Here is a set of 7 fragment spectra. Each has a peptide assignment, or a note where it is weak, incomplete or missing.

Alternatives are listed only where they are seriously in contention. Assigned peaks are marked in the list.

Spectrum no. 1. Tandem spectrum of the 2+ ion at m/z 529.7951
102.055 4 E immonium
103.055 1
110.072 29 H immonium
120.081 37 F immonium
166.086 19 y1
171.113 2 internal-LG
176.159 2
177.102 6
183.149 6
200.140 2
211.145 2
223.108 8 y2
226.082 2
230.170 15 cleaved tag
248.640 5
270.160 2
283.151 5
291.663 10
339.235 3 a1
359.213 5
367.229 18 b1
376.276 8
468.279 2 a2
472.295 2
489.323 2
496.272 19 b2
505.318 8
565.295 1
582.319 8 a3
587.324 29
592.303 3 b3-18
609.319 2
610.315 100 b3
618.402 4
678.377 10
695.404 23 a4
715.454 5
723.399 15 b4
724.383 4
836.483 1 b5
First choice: (tmt)-HENILGF
Confidence: 98%
Alternatives: nothing close

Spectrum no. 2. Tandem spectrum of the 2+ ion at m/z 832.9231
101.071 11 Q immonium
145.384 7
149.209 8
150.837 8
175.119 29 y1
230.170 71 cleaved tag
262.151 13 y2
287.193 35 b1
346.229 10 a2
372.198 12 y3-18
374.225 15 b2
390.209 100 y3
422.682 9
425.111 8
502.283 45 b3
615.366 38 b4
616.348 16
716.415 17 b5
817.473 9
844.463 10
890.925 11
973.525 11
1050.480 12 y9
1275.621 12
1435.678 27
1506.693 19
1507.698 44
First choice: (tmt)-GSQITQQSTN(deam)QSR
Confidence: 90%
Alternatives: (tmt)-GSQITQQ(deam)STNQSR - 5%
The peaks do not settle the modification site.

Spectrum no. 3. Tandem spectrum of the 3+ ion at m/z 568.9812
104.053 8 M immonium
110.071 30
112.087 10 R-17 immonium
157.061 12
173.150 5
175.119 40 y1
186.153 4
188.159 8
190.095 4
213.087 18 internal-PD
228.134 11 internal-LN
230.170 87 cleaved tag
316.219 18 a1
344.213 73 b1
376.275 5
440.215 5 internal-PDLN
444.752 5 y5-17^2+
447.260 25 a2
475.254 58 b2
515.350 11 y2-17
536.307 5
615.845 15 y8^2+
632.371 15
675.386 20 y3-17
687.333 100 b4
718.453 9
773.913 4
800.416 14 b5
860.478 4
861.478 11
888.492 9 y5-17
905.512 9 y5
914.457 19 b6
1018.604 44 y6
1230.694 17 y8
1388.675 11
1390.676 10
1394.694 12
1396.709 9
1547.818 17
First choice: (tmt)-NMPDLNVC(cam)K(tmt)R
Confidence: 99%
Alternatives: nothing close

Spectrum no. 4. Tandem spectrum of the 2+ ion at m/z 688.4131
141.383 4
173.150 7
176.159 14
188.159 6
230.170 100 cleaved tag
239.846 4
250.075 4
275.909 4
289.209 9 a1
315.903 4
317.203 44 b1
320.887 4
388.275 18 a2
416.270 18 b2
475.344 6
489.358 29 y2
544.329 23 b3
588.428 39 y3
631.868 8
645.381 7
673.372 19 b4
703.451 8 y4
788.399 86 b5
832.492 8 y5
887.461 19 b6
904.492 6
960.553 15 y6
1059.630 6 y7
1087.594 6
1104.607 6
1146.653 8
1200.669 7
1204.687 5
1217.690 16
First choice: (tmt)-SVQEDVK(tmt)I
Confidence: 99%
Alternatives: nothing close

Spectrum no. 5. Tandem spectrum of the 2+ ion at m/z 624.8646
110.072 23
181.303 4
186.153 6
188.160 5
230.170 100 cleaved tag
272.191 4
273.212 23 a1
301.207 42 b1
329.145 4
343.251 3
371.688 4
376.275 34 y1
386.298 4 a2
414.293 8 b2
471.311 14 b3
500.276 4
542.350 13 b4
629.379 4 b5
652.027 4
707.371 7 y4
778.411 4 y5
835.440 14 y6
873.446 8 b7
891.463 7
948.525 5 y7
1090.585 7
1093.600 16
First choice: (tmt)-AIGASEDK(tmt)
Confidence: 99%
Alternatives: nothing close

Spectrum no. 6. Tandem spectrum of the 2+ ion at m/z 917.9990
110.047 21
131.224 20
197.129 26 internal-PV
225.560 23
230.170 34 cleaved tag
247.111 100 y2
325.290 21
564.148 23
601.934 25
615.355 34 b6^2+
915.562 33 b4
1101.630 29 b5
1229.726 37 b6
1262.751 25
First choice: (tmt)-K(tmt)AQEWQPVYPM
Confidence: 70%
Alternatives: something unlisted - 30%

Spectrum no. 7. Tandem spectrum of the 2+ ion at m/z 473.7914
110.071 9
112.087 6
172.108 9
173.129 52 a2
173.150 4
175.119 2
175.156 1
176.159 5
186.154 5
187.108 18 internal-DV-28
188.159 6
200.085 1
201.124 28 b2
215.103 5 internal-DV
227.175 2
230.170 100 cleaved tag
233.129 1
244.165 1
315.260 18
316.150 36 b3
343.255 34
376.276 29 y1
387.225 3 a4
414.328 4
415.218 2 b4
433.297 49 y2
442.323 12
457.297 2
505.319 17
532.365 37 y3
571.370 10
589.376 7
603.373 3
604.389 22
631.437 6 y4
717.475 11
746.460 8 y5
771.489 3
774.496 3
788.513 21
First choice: SLDVVGK(tmt)
Confidence: 99%
Alternatives: nothing close

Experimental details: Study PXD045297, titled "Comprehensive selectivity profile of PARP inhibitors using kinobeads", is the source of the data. In terms of species, the sample is from Homo sapiens. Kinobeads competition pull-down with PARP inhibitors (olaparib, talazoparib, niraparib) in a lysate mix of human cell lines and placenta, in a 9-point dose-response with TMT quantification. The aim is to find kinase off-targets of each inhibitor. Proteolytic enzyme: trypsin.